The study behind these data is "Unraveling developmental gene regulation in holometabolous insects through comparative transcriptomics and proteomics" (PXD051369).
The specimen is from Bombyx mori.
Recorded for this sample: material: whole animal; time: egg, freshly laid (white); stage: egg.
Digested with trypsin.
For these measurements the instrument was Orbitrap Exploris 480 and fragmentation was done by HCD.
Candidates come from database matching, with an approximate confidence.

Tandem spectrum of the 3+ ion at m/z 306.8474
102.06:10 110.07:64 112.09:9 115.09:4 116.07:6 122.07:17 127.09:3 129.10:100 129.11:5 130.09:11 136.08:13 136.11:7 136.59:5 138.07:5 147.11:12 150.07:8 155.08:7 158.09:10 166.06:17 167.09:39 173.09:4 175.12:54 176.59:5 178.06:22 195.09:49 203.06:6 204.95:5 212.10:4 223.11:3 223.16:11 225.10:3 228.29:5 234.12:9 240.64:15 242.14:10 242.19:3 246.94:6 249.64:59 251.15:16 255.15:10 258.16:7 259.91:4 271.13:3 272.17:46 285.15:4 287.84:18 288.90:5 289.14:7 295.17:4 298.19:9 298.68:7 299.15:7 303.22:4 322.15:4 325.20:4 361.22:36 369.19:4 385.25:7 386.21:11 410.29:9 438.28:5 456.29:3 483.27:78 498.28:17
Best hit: GHLKPNPR
P(correct): 0.99
Mods: none
Theoretical neutral mass: 917.5195 Da
Mass error: +0.9 ppm
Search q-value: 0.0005
Protein's organism: Bombyx mori
Neutral mass: 917.520 Da
Residues whose order the peaks leave open: L3-K4
Assigned peaks: {"imm. H": 110.07, "imm. R-NH3": 112.09, "imm. R": 129.11, "y2++": 136.59, "y1-NH3": 158.09, "a2": 167.09, "y1": 175.12, "b2": 195.09, "int(PN)": 212.10, "int(HL-CO)": 223.16, "y4++": 242.14, "int(LK)": 242.19, "int(HL)": 251.15, "y2-NH3": 255.15, "b5-H2O++": 258.16, "y2": 272.17, "y7+++": 287.84, "y3-NH3": 369.19, "y3": 386.21, "y4": 483.27}